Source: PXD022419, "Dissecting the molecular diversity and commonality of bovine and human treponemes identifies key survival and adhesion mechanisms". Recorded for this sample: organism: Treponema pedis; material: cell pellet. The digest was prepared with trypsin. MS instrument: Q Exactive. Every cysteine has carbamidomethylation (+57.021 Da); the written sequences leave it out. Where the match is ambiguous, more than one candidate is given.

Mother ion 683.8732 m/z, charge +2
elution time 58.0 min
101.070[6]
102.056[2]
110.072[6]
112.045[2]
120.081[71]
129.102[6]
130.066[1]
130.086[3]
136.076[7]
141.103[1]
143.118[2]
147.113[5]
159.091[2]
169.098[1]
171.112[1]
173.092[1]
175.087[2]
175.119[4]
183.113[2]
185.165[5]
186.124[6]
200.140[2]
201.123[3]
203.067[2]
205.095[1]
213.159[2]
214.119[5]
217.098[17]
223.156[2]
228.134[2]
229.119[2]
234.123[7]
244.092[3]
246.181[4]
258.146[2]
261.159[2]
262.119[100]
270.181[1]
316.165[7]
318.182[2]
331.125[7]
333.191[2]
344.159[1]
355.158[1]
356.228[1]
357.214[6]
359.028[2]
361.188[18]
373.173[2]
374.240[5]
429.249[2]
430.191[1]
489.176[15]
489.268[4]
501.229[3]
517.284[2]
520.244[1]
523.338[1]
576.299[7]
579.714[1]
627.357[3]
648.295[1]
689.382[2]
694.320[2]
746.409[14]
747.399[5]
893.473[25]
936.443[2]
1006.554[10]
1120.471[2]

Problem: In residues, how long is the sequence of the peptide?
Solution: Peptide length = 12 residues.

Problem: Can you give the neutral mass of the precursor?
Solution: The value is 1365.732 Da, the product of (m/z − 1.00728) and 2.

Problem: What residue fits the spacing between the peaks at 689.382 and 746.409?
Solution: Spacing 57.027 -> glycine (G), residue mass 57.021.

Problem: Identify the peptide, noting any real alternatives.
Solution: FNVIFGLSDQVK (0.99)

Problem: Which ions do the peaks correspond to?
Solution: imm. Q at 101.070, imm. F at 120.081, y1-H2O at 129.102, y1-NH3 at 130.086, int. GL-CO at 143.118, y1 at 147.113, int. GL at 171.112, int. LS-H2O at 183.113, int. VI-CO at 185.165, int. NV-CO at 186.124, int. QV-CO at 200.140, int. LS at 201.123, int. SD at 203.067, int. VI at 213.159, int. NV at 214.119, int. QV at 228.134, a2 at 234.123, int. DQ at 244.092, y2 at 246.181, int. GLS at 258.146, int. IF at 261.159, b2 at 262.119, int. IFG at 318.182, int. SDQ at 331.125, a3 at 333.191, b3-NH3 at 344.159, y3-H2O at 356.228, y3-NH3 at 357.214, b3 at 361.188, int. GLSD at 373.173, y3 at 374.240, int. SDQV at 430.191, y4 at 489.268, y5 at 576.299, y6 at 689.382, y7 at 746.409, y8 at 893.473, y9 at 1006.554

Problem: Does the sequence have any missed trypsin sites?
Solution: Missed sites: 0.